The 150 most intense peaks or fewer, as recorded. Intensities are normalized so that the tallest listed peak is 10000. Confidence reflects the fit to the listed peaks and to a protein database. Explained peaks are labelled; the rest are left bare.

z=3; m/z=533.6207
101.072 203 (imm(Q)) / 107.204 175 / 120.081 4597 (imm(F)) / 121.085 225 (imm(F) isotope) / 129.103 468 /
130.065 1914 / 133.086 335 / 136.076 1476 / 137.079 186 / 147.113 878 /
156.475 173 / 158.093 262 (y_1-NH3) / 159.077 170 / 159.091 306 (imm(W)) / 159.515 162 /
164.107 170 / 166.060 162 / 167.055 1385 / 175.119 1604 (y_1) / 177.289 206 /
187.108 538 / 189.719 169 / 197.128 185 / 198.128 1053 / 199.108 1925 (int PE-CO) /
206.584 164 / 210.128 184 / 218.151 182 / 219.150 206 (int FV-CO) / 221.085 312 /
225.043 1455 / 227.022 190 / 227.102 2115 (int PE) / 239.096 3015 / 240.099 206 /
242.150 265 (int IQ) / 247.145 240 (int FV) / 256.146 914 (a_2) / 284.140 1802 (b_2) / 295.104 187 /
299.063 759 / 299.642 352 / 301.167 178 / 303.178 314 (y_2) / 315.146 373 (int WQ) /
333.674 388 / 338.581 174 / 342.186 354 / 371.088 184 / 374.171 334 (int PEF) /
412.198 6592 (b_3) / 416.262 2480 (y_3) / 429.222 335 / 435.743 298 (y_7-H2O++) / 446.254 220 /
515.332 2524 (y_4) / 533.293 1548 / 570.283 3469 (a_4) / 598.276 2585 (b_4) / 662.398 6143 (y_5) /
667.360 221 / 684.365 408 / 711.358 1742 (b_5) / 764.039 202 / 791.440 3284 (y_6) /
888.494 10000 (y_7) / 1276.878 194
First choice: PWQWLPEFVIQR
Confidence: 0.99
Chemical formula: C79H111N19O17
Monoisotopic mass: 1597.8405 Da
Explained intensity: 72%
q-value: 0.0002
Source protein: Uncharacterized protein (Tb09.244.2780, Q38CZ3)
Location: 2-13
Taxon: Trypanosoma brucei
Order not shown by the fragments: P1-W2

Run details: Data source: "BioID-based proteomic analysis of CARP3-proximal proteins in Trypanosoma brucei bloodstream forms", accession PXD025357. The sample was prepared from Trypanosoma brucei. Experimental condition: material: cells; time: bloodstream form. The protein sample was treated with trypsin for digestion. For these measurements the instrument was Q Exactive. Note that fragments of known charge are reported as if singly charged.